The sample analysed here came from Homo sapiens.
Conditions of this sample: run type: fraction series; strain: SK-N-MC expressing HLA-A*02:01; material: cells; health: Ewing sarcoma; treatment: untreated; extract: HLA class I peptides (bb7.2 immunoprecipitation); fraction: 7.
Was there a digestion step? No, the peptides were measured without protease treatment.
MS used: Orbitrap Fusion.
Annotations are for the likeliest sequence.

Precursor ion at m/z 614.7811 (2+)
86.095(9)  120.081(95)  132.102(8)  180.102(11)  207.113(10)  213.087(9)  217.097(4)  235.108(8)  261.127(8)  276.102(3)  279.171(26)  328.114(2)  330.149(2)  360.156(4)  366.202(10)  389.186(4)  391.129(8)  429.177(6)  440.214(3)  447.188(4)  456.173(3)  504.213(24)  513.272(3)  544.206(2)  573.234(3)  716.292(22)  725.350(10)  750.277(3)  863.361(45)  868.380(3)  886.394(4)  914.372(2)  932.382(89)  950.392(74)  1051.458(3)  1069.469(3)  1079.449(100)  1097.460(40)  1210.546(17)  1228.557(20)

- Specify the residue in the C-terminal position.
  Leucine or isoleucine [L/I].

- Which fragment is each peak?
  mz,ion
86.095,imm(L/I)
120.081,imm(F)
132.102,y1
207.113,internal FS-CO
213.087,internal DP
217.097,internal FS-H2O
235.108,internal FS
261.127,b2
276.102,internal M[+15.9949]Q
279.171,y2
328.114,internal DPD
360.156,internal PDF
366.202,y3
389.186,b3
391.129,internal M[+15.9949]QD
440.214,b4-CH4SO
447.188,internal PDFS
456.173,internal QDPD
504.213,b4
513.272,y4
716.292,b6
725.350,y6
863.361,b7
886.394,b8-CH4SO
932.382,b8-H2O
950.392,b8
1069.469,a9
1079.449,b9-H2O
1097.460,b9
1228.557,prec

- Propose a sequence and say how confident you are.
  1. IM[+15.9949]QDPDFSFL	0.99

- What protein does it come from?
  Chromodomain-helicase-DNA-binding protein 8 (CHD8, Q9HCK8), residues 1949 to 1958.

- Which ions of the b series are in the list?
  b2, b3, b4, b6, b7, b8 and b9.